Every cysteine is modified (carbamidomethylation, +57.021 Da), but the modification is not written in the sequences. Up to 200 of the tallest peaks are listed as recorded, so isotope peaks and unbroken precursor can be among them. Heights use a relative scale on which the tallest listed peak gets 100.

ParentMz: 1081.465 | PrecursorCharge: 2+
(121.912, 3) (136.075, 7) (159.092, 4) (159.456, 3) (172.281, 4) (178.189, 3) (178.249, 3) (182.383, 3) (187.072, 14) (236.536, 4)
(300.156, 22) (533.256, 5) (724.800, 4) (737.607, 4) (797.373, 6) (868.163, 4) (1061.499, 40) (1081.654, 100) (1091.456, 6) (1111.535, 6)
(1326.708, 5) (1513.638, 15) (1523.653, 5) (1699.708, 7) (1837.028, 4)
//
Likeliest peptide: GELYWDDGDSLNTYEEQK
Confidence in the match: probable
Elemental formula: C94H132N22O37 | Bond coverage: 7 of 17 | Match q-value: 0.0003 | Order taken from the database: G1-E2, D6-D9, S10-N12, T13-Y14, E15-K18
Peak identities: 300.156 b3, 1513.638 y13, 187.072 b2, 1699.708 y14, 136.075 immonium Y, 797.373 y6, 1111.535 y9, 533.256 y4, 159.092 immonium W

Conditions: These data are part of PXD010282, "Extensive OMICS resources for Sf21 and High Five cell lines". The study covers Spodoptera frugiperda and Trichoplusia ni. Conditions of this sample: strain: High Five; material: cells; extract: tryptic peptides, high pH reversed-phase prefractionated; method: MaxQuant Andromeda peak list, HCD FTMS. Digest: trypsin. The software merged each recognised isotope cluster into one peak at charge 1.